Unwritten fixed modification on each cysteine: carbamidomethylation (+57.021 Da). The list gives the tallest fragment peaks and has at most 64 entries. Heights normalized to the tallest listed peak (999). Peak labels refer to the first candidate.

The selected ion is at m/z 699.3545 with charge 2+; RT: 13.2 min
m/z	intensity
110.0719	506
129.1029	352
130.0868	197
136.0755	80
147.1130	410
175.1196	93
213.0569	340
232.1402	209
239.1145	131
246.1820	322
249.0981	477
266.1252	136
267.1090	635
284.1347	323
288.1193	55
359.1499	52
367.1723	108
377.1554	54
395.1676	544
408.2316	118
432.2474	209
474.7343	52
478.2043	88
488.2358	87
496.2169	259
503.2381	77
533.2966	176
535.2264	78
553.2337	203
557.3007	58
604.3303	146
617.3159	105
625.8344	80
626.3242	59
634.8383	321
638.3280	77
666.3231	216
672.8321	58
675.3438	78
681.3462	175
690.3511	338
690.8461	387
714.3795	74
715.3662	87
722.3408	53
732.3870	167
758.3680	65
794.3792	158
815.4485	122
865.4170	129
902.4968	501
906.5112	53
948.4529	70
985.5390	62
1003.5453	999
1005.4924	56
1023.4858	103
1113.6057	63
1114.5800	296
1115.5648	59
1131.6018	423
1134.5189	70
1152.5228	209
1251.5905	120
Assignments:
| m/z | ion |
|---|---|
| 110.0719 | imm. H |
| 129.1029 | y1-H2O |
| 130.0868 | y1-NH3 |
| 147.1130 | y1 |
| 239.1145 | a2 |
| 246.1820 | y2 |
| 249.0981 | b2-H2O |
| 266.1252 | int HQ |
| 267.1090 | b2 |
| 288.1193 | int TGE |
| 367.1723 | a3 |
| 377.1554 | b3-H2O |
| 395.1676 | b3 |
| 432.2474 | y4 |
| 474.7343 | b9-H2O++ |
| 478.2043 | b4-H2O |
| 496.2169 | b4 |
| 503.2381 | b10-H2O++ |
| 533.2966 | y5 |
| 535.2264 | b5-H2O |
| 553.2337 | b5 |
| 557.3007 | y11-H2O++ |
| 604.3303 | y6 |
| 625.8344 | y12-H2O++ |
| 626.3242 | y12-NH3++ |
| 634.8383 | y12++ |
| 638.3280 | a6 |
| 666.3231 | b6 |
| 690.3511 | precursor-H2O++ |
| 690.8461 | precursor-NH3++ |
| 714.3795 | y7-H2O |
| 715.3662 | y7-NH3 |
| 732.3870 | y7 |
| 794.3792 | b7 |
| 865.4170 | b8 |
| 902.4968 | y9 |
| 948.4529 | b9-H2O |
| 985.5390 | y10-H2O |
| 1003.5453 | y10 |
| 1023.4858 | b10 |
| 1113.6057 | y11-H2O |
| 1114.5800 | y11-NH3 |
| 1131.6018 | y11 |
| 1134.5189 | b11-H2O |
| 1152.5228 | b11 |
| 1251.5905 | b12 |
First choice: [Acetyl]-SHQTGIQATGEVK - high
Formula: C58H96N18O22; Calculated monoisotopic mass: 1396.6947 Da; Precursor mass error: -0.2 ppm; Share of listed intensity explained: 83%; Organism: Danio rerio; Neutral mass: 1396.694 Da; Order not fixed by the main ion series: none

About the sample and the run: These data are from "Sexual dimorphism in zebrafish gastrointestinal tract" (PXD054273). Sample: Danio rerio. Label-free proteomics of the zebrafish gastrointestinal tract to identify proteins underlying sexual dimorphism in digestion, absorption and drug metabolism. Conditions of this sample: material: gastrointestinal tract. Proteolysis: trypsin. For these measurements the instrument was Q Exactive HF and fragmentation was done by HCD.